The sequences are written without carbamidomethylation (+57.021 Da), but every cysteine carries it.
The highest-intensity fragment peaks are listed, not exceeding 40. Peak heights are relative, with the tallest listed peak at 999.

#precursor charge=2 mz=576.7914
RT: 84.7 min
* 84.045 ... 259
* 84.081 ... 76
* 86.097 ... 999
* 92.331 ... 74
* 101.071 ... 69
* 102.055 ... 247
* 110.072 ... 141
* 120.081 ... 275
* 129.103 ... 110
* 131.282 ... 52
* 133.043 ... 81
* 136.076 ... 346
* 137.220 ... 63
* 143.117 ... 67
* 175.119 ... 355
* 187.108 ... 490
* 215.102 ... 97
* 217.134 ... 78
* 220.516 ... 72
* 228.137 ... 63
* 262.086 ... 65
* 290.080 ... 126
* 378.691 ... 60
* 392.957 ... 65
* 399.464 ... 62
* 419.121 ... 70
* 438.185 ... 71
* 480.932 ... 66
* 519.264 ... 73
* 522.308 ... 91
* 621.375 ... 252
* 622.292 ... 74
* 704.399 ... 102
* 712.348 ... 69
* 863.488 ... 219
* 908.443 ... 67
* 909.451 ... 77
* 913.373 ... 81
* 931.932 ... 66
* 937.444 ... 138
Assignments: {"imm(E-H2O)": 84.05, "imm(L/I)": 86.10, "imm(E)": 102.06, "a1+": 133.04, "imm(Y)": 136.08, "y1+": 175.12, "a2+": 262.09, "b2+": 290.08, "b3+": 419.12, "y4+": 522.31, "y5+": 621.38, "y7+": 863.49}
Best candidate: CEELVAYLR (prob. 98%)
Formula: C50H81N13O16S
Theoretical neutral mass: 1151.5645 Da
Error: +3.3 ppm
Intensity explained: 53%
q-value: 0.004
Protein: Integrin alpha-V (Itgav, P43406)
Location: 565-573
Organism: Mus musculus
Precursor neutral mass: 1151.568 Da
Termini: one end was not made by the enzyme
Residues whose order the peaks leave open: C1-E2, A6-L8

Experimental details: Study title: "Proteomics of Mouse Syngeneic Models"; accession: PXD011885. Sample from Mus musculus. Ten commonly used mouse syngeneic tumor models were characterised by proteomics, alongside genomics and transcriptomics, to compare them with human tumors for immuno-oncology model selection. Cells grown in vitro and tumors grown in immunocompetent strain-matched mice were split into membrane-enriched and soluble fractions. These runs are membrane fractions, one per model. The sample: strain: LLCsr; tumor type: lung cancer; extract: membrane-enriched fraction. The proteins underwent trypsin digestion. The peptide ions were fragmented by HCD; the mass spectrometer was Q Exactive.